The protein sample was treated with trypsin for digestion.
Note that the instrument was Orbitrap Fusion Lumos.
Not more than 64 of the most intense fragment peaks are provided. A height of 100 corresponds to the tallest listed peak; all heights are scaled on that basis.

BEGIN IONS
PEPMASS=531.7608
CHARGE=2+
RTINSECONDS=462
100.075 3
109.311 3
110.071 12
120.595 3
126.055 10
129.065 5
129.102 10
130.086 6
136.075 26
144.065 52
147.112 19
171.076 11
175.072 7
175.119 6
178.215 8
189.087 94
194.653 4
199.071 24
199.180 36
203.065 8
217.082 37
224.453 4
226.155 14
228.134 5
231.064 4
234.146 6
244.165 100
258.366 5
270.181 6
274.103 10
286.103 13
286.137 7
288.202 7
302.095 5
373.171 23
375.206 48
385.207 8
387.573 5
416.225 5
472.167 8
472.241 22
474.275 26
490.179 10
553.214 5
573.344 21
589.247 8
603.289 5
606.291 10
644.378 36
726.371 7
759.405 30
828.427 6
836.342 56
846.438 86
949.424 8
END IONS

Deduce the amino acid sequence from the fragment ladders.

The precursor has m/z 531.7608 and charge 2+, which gives a neutral mass of 1061.507 Da.

Take water plus a proton (19.018) as the start and read the y series from the C-terminus:
y1 147.112: +128.094 = K
y2 244.165: +97.053 = P
y3 375.206: +131.041 = M
y4 474.275: +99.069 = V
y5 573.344: +99.069 = V
y6 644.378: +71.034 = A
y7 759.405: +115.027 = D
y8 846.438: +87.033 = S
Between the last y ion and the whole peptide (MH+): 216.08 = possibly D + T, or E + S (order not shown)

b series read N-terminus first; origin at a proton (1.007):
b2 217.082: +216.075 = possibly D + T, or E + S (order not shown)
b? 490.179: +273.097 = possibly C(+57.02) + L/I, or S + W (order not shown)
b? 589.247: +99.068 = V

Reading, N- to C-terminus: <216.075>SDAVVMPK (unresolved stretches are given as masses).

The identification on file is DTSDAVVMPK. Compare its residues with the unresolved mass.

216.075 Da is DT, whose residues add up to 216.075.
The peptide's calculated mass is 1061.506 Da.

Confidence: 0.99
Peak labels:
  147.112 y1
  244.165 y2
  375.206 y3
  474.275 y4
  573.344 y5
  644.378 y6
  759.405 y7
  846.438 y8
  217.082 b2
  490.179 b5
  589.247 b6
  129.102 y1-H2O
  130.086 y1-NH3
  226.155 y2-H2O
  828.427 y8-H2O
  199.071 b2-H2O
  286.103 b3-H2O
  472.167 b5-H2O
  189.087 a2
  175.072 internal SD-CO
  203.065 internal SD
  270.181 internal AVV
  274.103 internal SDA
  286.137 internal DAV
  373.171 internal SDAV
  385.207 internal DAVV